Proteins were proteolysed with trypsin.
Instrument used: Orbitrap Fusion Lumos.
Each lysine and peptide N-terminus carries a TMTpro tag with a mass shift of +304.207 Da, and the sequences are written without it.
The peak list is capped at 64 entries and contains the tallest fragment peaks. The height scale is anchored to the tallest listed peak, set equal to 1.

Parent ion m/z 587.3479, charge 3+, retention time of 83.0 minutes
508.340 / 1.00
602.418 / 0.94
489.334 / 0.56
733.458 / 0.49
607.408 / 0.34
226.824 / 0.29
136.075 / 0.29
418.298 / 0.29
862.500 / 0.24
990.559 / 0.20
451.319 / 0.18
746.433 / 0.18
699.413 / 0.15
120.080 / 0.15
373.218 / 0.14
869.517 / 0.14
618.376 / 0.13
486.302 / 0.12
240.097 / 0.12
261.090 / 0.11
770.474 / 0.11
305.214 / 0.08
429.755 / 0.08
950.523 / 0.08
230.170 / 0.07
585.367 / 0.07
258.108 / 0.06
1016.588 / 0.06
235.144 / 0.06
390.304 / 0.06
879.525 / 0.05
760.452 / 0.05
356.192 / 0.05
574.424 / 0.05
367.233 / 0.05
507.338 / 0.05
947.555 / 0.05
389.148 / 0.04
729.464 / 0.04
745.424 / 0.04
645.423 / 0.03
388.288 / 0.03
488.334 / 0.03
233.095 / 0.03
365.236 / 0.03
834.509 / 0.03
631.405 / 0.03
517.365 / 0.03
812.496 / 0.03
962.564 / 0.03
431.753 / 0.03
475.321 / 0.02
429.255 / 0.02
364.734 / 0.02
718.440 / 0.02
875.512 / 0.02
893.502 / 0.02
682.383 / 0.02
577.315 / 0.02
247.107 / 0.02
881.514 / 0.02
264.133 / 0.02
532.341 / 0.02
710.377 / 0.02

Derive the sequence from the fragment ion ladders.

The precursor m/z of 587.3479 at charge 3+ translates to a neutral mass of 1759.022 Da.

The y series goes from the C-terminus, and its starting value is water plus a proton (19.018):
y1 451.319: +432.301 = K(+304.21)
y2 508.340: +57.021 = G
y3 607.408: +99.068 = V
y4 770.474: +163.066 = Y
From: last y ion; to: whole peptide (MH+); difference: 989.56 = unidentified residues

b series, reading in from the N-terminus, initial value a proton (1.007):
b1 418.298: +417.291 = L/I with the terminal +304.21
b2 489.334: +71.036 = A
b3 602.418: +113.084 = L/I
b4 733.458: +131.040 = M
b5 862.500: +129.042 = E
b6 990.559: +128.059 = Q

Matched peptide: LAIMEQYVGK. Calculated mass: 1759.020 Da. The masses do not tell L from I, so that choice is not read from the ladders.

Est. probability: 0.99
Marked peaks: y1 +K = 451.319, y2 +G = 508.340, y3 +V = 607.408, y4 +Y = 770.474, b1 +L = 418.298, b2 +A = 489.334, b3 +I = 602.418, b4 +M = 733.458, b5 +E = 862.500, b6 +Q = 990.559, a1 = 390.304, a3 = 574.424, a5 = 834.509, a6 = 962.564, int. ME-CO = 233.095, int. EQ-H2O = 240.097, int. EQ = 258.108, int. ME = 261.090, int. MEQ = 389.148, imm Y = 136.075, whole tag = 305.214